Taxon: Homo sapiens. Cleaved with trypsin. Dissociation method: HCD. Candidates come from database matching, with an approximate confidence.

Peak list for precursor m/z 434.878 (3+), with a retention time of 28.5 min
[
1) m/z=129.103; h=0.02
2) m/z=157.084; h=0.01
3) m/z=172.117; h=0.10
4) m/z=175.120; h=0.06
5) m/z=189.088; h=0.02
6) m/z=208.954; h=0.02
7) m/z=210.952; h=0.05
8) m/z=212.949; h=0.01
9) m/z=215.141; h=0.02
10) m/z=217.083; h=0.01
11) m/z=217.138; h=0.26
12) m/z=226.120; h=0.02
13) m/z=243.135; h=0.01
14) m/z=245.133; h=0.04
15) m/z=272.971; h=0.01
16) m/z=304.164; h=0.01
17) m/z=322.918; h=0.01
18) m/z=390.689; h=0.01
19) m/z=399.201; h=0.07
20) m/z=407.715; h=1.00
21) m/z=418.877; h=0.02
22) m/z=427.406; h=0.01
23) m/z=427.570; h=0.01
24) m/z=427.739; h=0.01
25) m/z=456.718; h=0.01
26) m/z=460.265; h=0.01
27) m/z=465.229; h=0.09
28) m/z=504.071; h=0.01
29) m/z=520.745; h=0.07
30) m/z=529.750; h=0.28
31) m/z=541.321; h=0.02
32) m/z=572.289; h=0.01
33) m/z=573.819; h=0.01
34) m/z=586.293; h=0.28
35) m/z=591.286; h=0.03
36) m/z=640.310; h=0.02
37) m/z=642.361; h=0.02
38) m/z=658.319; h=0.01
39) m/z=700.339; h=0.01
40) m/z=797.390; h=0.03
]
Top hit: MLEDPQERER
Conf.: very high, 99%
Bond coverage: 7 of 9; Source protein: Probable ATP-dependent RNA helicase DDX23 (DDX23, Q9BUQ8); Location: 205-214; Species: Homo sapiens; Precursor neutral mass: 1301.612 Da; Stretches of unproven order: P5-E7
Fragment ions: 175.120 [y(1)], 215.141 [int LE-CO], 217.138 [a(2)], 226.120 [int PQ], 243.135 [int LE], 245.133 [b(2)], 304.164 [y(2)], 399.201 [y(6)-NH3^2+], 407.715 [y(6)^2+], 456.718 [y(7)-NH3^2+], 460.265 [y(3)], 465.229 [y(7)^2+], 520.745 [y(8)-H2O^2+], 529.750 [y(8)^2+], 586.293 [y(9)^2+], 640.310 [int PQERE], 700.339 [y(5)-NH3], 797.390 [y(6)-NH3]